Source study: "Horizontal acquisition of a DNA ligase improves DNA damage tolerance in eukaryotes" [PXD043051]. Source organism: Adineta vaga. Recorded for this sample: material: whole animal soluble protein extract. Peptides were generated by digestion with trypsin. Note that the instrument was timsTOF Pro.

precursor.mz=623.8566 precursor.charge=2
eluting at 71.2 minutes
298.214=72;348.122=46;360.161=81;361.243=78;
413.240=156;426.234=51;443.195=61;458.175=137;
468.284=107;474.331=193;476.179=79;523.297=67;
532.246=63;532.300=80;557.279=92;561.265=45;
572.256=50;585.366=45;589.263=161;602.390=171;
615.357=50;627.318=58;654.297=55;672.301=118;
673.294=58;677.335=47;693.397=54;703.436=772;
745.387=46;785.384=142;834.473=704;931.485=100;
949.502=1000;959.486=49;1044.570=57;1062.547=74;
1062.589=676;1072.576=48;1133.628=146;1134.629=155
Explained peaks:
- y3, 361.24
- y4, 474.33
- y5, 602.39
- y6, 703.44
- y7, 834.47
- y8, 949.50
- y9, 1062.59
- y10, 1133.63
- b3, 298.21
- b4, 413.24
- y5-NH3, 585.37
- y8-H2O, 931.49
- y9-H2O, 1044.57
- b6-H2O, 627.32
- int(DMT), 348.12
- int(IDM), 360.16
- int(DMTQ), 476.18
- y10 13C, 1134.63
Proposed peptide: LAIDMTQLTLK, 0.99
Modifications: none
Elemental formula: C55H99N13O17S
Theoretical neutral mass: 1245.7003 Da
Error: -1.3 ppm
Matched intensity: 73%
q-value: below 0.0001
Residues whose order the peaks leave open: T9-K11